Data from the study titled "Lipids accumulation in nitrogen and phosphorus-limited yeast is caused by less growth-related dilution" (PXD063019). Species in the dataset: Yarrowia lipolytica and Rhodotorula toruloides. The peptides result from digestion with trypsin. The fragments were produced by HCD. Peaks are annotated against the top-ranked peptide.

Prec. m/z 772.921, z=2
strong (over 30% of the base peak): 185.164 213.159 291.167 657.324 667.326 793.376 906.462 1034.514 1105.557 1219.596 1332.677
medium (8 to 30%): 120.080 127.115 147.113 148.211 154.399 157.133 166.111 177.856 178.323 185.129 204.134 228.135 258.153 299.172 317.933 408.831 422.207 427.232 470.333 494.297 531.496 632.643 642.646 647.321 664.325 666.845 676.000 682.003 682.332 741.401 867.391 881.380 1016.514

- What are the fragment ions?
  * 147.11 = y1+
* 204.13 = y2+
* 291.17 = y3+
* 422.21 = y4+
* 664.33 = y6+
* 793.38 = y7+
* 906.46 = y8+
* 1034.51 = y9+
* 1105.56 = y10+
* 1219.60 = y11+
* 1332.68 = y12+
* 666.85 = y12++
* 213.16 = b2+
* 1016.51 = y9-H2O+
* 494.30 = b5-NH3+
* 185.16 = a2+
* 228.14 = int(LN)
* 299.17 = int(LNA)
* 427.23 = int(LNAQ)

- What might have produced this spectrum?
  LVLNAQLEEIMSGK
Conf.: firm

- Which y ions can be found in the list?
  y1, y2, y3, y4, y6, y7, y8, y9, y10, y11 and y12.